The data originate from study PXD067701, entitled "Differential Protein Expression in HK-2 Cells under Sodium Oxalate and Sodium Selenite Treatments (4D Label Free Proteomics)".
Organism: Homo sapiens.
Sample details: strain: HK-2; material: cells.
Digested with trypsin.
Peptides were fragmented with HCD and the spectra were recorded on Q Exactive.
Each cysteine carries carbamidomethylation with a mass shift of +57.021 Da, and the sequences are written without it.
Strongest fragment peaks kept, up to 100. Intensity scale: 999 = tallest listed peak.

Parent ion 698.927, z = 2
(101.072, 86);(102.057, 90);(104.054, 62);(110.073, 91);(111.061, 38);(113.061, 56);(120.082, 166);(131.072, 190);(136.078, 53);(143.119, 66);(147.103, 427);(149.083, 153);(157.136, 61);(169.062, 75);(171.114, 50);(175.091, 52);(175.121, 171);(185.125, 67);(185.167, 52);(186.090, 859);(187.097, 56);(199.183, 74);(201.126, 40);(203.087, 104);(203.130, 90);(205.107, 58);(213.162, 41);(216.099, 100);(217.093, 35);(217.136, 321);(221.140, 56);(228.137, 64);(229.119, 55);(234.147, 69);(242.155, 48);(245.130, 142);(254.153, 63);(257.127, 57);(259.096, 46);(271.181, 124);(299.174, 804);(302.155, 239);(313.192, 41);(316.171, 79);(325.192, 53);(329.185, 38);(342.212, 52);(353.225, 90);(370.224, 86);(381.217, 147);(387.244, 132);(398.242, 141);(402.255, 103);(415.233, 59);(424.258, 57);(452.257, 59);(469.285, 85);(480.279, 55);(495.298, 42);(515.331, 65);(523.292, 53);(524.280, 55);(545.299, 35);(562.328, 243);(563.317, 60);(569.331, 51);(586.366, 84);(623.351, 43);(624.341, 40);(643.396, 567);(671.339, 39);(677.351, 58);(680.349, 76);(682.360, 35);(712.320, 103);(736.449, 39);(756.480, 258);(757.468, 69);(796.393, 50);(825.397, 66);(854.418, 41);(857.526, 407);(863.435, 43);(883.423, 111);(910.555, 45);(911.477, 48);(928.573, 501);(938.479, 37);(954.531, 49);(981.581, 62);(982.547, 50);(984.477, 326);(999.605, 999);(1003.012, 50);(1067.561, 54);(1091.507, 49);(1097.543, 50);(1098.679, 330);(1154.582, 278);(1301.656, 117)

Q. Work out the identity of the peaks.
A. 175.121 (y1); 402.255 (y3); 515.331 (y4); 586.366 (y5); 643.396 (y6); 756.480 (y7); 857.526 (y8); 928.573 (y9); 999.605 (y10); 1098.679 (y11); 186.090 (b2); 299.174 (b3); 398.242 (b4); 469.285 (b5); 370.224 (y7-17^2); 910.555 (y9-18); 981.581 (y10-18); 169.062 (b2-17); 381.217 (b4-17); 452.257 (b5-17); 523.292 (b6-17); 623.351 (b7-18); 624.341 (b7-17); 736.449 (b8-18); 271.181 (a3); 143.119 (VA-28 internal); 171.114 (VA internal); 185.167 (LV-28 internal); 213.162 (LV internal); 228.137 (NL internal)

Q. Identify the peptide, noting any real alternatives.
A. ANLVAATLGAILNR
Estimated probability: 98%

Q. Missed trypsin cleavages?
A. No site was missed.